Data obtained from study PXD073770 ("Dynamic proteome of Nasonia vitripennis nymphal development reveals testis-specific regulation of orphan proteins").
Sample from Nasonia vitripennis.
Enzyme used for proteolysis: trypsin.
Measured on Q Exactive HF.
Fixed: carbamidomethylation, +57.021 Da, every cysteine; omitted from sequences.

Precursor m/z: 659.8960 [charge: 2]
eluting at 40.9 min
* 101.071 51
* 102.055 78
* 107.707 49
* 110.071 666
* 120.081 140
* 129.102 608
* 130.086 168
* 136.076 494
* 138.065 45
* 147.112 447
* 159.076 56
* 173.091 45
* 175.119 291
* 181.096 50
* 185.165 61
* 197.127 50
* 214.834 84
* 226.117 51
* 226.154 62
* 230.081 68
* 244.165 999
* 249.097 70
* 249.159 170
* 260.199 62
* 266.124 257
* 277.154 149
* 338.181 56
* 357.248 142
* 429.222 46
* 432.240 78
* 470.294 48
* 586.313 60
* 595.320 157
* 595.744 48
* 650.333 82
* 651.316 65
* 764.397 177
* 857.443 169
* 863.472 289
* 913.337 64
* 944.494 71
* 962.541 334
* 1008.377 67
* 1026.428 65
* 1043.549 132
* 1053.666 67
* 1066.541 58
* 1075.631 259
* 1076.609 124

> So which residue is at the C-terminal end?
K, lysine.

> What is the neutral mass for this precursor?
(m/z − 1.00728) × 2 = 1317.777 Da.

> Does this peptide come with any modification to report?
Negative.

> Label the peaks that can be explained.
147.112 = y1 +K, 244.165 = y2 +P, 357.248 = y3 +I, 1053.666 = y10, 266.124 = b2 +HQ, 651.316 = b6, 764.397 = b7 +L, 863.472 = b8 +V, 432.240 = b8++, 962.541 = b9 +V, 1075.631 = b10 +I, 129.102 = y1-H2O, 130.086 = y1-NH3, 226.154 = y2-H2O, 249.097 = b2-NH3, 159.076 = int TG, 101.071 = immonium Q, 110.071 = immonium H

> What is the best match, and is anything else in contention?
HQVQTGLVVIPK (near certain, 99%)